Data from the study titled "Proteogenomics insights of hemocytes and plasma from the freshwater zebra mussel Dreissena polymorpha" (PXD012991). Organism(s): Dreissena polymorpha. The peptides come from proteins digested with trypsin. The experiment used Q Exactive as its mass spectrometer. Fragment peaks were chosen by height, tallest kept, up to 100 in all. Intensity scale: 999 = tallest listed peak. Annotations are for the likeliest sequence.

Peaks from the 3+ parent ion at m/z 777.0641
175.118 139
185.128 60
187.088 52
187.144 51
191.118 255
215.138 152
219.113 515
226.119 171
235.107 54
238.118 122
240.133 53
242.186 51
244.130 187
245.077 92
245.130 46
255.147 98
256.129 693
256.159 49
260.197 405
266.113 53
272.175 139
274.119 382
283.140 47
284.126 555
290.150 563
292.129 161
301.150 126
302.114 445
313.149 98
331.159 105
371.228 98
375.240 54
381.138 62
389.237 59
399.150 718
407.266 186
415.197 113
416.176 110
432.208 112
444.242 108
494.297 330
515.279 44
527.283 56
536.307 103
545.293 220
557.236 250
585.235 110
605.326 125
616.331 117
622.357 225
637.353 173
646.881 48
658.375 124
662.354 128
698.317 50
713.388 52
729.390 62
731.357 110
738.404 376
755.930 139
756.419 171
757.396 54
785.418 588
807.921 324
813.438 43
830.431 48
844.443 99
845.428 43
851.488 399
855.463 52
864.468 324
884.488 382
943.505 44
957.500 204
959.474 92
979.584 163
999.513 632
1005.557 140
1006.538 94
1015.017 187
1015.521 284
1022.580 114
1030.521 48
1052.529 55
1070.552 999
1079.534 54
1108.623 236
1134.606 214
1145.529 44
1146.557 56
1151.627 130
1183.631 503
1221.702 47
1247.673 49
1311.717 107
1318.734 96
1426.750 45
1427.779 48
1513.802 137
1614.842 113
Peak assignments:
* 260.197 = y2
* 407.266 = y3
* 494.297 = y4
* 622.357 = y5
* 785.418 = y6
* 884.488 = y7
* 999.513 = y8
* 1070.552 = y9
* 1183.631 = y10
* 1311.717 = y11
* 1426.750 = y12
* 1513.802 = y13
* 757.396 = y13^2
* 1614.842 = y14
* 807.921 = y14^2
* 864.468 = y15^2
* 957.500 = y16^2
* 1015.017 = y17^2
* 1079.534 = y18^2
* 301.150 = b2
* 416.176 = b3
* 1146.557 = b9
* 242.186 = y2-H2O
* 605.326 = y5-NH3
* 1052.529 = y9-H2O
* 855.463 = y15-H2O^2
* 283.140 = b2-H2O
* 284.126 = b2-NH3
* 399.150 = b3-NH3
* 585.235 = b4-NH3
* 698.317 = b5-NH3
* 185.128 = internal LA
* 187.144 = internal LT-CO
* 215.138 = internal LT
* 235.107 = internal SF
* 244.130 = internal DK
* 245.077 = internal ED
* 274.119 = internal DW-CO
* 292.129 = internal YQ
* 302.114 = internal DW
* 313.149 = internal SDK-H2O
* 331.159 = internal SDK
* 415.197 = internal DWL
* 432.208 = internal TSDK
* 444.242 = internal SDKL
* 1015.521 = y17^2 iso1
Sequence: K[Carbamyl]EDWLTSDKLADVYQSFIK - 75%; [Carbamyl]-KEDWLTSDKLADVYQSFIK - 10%
The doubt is over which residue is modified.
Neutral mass: 2328.170 Da